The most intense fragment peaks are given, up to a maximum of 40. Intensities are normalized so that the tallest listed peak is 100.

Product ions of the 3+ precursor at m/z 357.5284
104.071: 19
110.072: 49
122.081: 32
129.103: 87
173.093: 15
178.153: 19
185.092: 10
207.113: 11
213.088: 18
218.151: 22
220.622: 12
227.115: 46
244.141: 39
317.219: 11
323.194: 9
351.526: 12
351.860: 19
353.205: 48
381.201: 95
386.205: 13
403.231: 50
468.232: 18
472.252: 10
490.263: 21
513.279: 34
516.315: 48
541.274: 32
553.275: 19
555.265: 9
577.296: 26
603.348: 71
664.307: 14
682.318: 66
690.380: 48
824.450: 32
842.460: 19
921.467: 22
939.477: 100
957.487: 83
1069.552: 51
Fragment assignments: y(3)+ +RDL 403.231 | y(4)+ +I 516.315 | y(5)+ +S 603.348 | y(6)+ +S 690.380 | b(2)+ +SR 244.141 | b(3)+ +H 381.201 | b(4)+ +S 468.232 | b(5)+ +S 555.265 | b(7)+ +IR 824.450 | b(8)+ +D 939.477 | y(3)-NH3+ 386.205 | b(2)-NH3+ 227.115 | b(8)-H2O+ 921.467 | a(3)+ 353.205 | precursor-H2O+++ 351.526 | int(SIRD) 472.252 | immonium H 110.072
Call: SRHSSIRDL
P(correct): 99%
Precursor mass error: +0.5 ppm; Explained intensity: 52%; Bonds covered: 7 of 8; Protein: Frizzled-3 (FZD3, Q9NPG1); Position in protein: 633-641; Species: Homo sapiens; Measured neutral mass: 1069.563 Da; Residues the ladder does not order: S1-R2

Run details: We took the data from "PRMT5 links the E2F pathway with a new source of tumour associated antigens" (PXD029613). Species sampled: Homo sapiens. HLA class I complexes immunoprecipitated with W6/32 antibody, eluted with acetic acid, peptides separated on ProSwift RP-1S into two pooled fractions (even/odd), label-free, Orbitrap Fusion Lumos. Proteolytic digestion was not part of the sample preparation. Instrument used: Orbitrap Fusion Lumos.